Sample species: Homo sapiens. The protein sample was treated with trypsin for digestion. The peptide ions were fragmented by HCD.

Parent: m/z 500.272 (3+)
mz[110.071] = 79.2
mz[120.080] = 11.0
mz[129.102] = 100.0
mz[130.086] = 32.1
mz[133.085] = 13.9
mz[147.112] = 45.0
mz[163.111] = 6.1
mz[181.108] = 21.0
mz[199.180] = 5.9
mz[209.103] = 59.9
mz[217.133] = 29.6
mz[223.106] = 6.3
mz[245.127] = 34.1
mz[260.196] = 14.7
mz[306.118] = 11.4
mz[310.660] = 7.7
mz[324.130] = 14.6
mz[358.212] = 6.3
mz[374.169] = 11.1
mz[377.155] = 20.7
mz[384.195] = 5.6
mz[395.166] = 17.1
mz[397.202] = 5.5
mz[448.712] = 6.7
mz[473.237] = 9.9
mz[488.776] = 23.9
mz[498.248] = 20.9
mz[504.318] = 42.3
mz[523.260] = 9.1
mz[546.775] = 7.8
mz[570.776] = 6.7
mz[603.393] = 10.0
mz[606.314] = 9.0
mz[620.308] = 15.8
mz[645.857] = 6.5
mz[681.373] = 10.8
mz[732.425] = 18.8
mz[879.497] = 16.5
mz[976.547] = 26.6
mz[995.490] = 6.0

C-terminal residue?
Lysine (K)

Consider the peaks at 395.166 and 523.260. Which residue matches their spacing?
Measured gap 128.094 versus residue mass 128.095: a match to lysine (K).

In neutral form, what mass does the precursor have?
M = (m/z − 1.00728) × 3 = 1497.794 Da.

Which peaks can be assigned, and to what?
y1 +K 147.112; y2 +L 260.196; y4 +PF 504.318; y6 +EV 732.425; y7 +F 879.497; y8 +P 976.547; y8++ 488.776; y11++ +N(deam)AK 645.857; y12++ +A 681.373; b2 +HA 209.103; b3 +N(deam) 324.130; b4 +A 395.166; b5 +K 523.260; b6 +P 620.308; b6++ 310.660; b7++ +F 384.195; b8++ +E 448.712; b9 +V 995.490; b9++ 498.248; b10++ +P 546.775; y1-H2O 129.102; y1-NH3 130.086; b3-H2O 306.118; b4-H2O 377.155; a2 181.108; PF-CO internal 217.133; PF internal 245.127; PFL internal 358.212; PFE internal 374.169; PFEV internal 473.237; Imm-H 110.071; Imm-F 120.080

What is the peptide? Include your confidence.
HAN(deam)AKPFEVPFLK [confident, 99%]

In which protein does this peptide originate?
ADP-sugar pyrophosphatase (NUDT5, Q9UKK9), residues 206 to 218.

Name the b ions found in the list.
b2, b3, b4, b5, b6, b7, b8, b9 and b10.

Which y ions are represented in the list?
y1, y2, y4, y6, y7, y8, y11 and y12.

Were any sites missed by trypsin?
Count: 0.